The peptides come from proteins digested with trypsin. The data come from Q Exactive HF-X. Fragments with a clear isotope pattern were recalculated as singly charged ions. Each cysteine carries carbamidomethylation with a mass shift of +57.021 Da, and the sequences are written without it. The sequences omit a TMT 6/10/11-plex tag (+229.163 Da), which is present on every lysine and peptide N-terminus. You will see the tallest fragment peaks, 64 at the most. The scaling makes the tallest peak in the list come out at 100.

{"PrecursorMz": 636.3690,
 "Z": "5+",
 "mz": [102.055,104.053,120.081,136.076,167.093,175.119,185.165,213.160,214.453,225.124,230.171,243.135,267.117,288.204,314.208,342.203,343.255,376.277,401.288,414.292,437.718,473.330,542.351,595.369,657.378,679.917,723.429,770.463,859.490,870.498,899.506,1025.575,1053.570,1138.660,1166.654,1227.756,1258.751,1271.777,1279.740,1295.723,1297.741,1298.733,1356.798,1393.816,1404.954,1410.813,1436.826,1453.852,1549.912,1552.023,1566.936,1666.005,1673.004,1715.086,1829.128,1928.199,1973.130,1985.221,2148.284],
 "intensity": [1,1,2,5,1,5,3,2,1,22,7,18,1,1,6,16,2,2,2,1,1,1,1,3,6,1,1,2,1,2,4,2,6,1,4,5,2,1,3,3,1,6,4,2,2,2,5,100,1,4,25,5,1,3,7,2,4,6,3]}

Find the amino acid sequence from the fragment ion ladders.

The neutral mass is 3176.809 Da for the 5+ precursor at m/z 636.3690.

y series, read from the C-terminus, beginning at water plus a proton (19.018):
y1 376.277: +357.259 = K(+229.16)
y? 1404.954: +1028.677 = an unresolved gap
y? 1552.023: +147.069 = F
y? 1715.086: +163.063 = Y
y? 1829.128: +114.042 = N
y? 1928.199: +99.071 = V
y? 1985.221: +57.022 = G
y? 2148.284: +163.063 = Y
The gap from the last y ion to the whole peptide (MH+) is 1029.53, which corresponds to an unresolved gap

b ions in order from the N-terminus, measured from a proton (1.007):
b1 343.255: +342.248 = L/I with the terminal +229.16
b2 414.292: +71.037 = A
b3 542.351: +128.059 = Q
b4 657.378: +115.027 = D
b5 770.463: +113.085 = L/I
b6 899.506: +129.043 = E

From b 899.506, y 2148.284 and the neutral mass: 131.03 = M

Together the steps give LAQDLEMYGVNYF[gap 1028.677]K, with each open stretch written as its mass. Mass does not tell L from I, so L stands for either.

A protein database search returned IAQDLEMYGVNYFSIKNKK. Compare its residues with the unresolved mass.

1028.677 Da is SIK[TMT6plex]NK[TMT6plex], whose residues add up to 1028.675.
The peptide's calculated mass is 3176.808 Da.

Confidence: confident
Fragment annotation: 102.06 (Imm-E); 104.05 (Imm-M); 120.08 (Imm-F); 136.08 (Imm-Y); 230.17 (cleaved tag); 343.26 (b1); 376.28 (y1); 414.29 (b2); 542.35 (b3); 657.38 (b4); 770.46 (b5); 899.51 (b6); 1404.95 (y6); 1552.02 (y7); 1715.09 (y8); 1829.13 (y9); 1928.20 (y10); 1985.22 (y11); 2148.28 (y12)